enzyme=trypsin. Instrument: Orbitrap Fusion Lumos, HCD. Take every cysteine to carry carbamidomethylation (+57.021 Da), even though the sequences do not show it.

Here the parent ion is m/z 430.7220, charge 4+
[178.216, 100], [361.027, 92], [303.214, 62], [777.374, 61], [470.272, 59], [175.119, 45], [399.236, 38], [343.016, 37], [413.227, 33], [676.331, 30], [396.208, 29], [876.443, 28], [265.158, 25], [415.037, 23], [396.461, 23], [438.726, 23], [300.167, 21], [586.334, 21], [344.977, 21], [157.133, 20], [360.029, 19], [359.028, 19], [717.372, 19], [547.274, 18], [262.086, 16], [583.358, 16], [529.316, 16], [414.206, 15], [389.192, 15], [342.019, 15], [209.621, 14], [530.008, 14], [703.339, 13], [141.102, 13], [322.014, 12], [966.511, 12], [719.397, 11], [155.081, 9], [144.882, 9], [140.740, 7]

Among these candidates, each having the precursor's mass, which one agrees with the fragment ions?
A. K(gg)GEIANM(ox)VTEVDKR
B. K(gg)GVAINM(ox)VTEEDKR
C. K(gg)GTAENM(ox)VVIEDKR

Answer: B

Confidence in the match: very strong
Fragment annotation: 303.214 y2 | 777.374 y6 | 470.272 b4 | 175.119 y1 | 399.236 b3 | 676.331 y5 | 876.443 y7 | 438.726 y7^2 | 300.167 b2 | 262.086 int. NM(ox) | 583.358 b5 | 414.206 b7-17^2 | 389.192 y6^2 | 209.621 y3^2